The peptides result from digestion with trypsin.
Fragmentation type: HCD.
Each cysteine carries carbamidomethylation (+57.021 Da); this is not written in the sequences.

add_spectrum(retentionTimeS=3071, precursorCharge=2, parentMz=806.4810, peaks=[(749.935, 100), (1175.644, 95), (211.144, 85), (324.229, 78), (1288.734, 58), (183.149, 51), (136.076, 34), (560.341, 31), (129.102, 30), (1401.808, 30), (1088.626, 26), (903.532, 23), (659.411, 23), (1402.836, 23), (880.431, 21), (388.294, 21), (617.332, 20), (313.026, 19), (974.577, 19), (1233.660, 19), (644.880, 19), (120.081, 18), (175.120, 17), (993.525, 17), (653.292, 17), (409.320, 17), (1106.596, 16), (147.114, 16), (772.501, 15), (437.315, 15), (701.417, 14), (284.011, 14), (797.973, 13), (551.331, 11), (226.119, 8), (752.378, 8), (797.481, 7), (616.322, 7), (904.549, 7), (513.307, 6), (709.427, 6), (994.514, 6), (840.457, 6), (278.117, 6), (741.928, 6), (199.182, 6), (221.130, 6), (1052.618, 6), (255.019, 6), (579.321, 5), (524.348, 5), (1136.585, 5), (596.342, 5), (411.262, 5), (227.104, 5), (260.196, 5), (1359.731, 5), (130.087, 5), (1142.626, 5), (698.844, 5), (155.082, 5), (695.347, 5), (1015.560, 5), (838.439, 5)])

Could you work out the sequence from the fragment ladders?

Neutral mass 1610.947 Da (precursor m/z 806.4810, 2+).

y ladder as read from the C-terminus, with water plus a proton (19.018) as the base:
y1 147.114: +128.096 = K
y2 260.196: +113.082 = L/I
y3 388.294: +128.098 = K
y5 560.341: +172.047 = possibly D + G
y6 659.411: +99.070 = V
y7 772.501: +113.090 = L/I
y8 903.532: +131.031 = M
y9 974.577: +71.045 = A
y10 1088.626: +114.049 = N
y11 1175.644: +87.018 = S
y12 1288.734: +113.090 = L/I
y13 1401.808: +113.074 = L/I
Whole peptide (MH+) minus the last y ion: 210.15 = possibly L/I + P

b ions: N-terminus first, starting mass one proton (1.007):
b2 211.144: +210.137 = possibly L/I + P
b3 324.229: +113.085 = L/I
b4 437.315: +113.086 = L/I
b5 524.348: +87.033 = S
b7 709.427: +185.079 = possibly A + N, or G + Q
b8 840.457: +131.030 = M
b10 1052.618: +212.161 = possibly L/I + V

Reading, N- to C-terminus: (210.137 Da)LLSNAMLV(172.047 Da)KLK (unresolved stretches are given as masses). Any L could be I.

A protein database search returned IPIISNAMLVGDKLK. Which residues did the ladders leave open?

IP weighs 210.137, for the gap of 210.137.
GD weighs 172.048, for the gap of 172.047.
Peptide mass: 1610.943 Da (calculated).

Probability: 99%
Fragment ions:
y1-18 129.102
y1-17 130.087
y1 147.114
a2 183.149
b2 211.144
y2 260.196
b3 324.229
y3 388.294
a4 409.320
PIIS internal 411.262
b4 437.315
b5 524.348
y5 560.341
y11-18^2 579.321
PIISNA internal 596.342
y12^2 644.880
y6 659.411
y13^2 701.417
b7 709.427
y14^2 749.935
y7 772.501
precursor-18^2 797.481
precursor-17^2 797.973
b8 840.457
y8 903.532
y9 974.577
b10 1052.618
y10 1088.626
y11 1175.644
y12 1288.734
y13 1401.808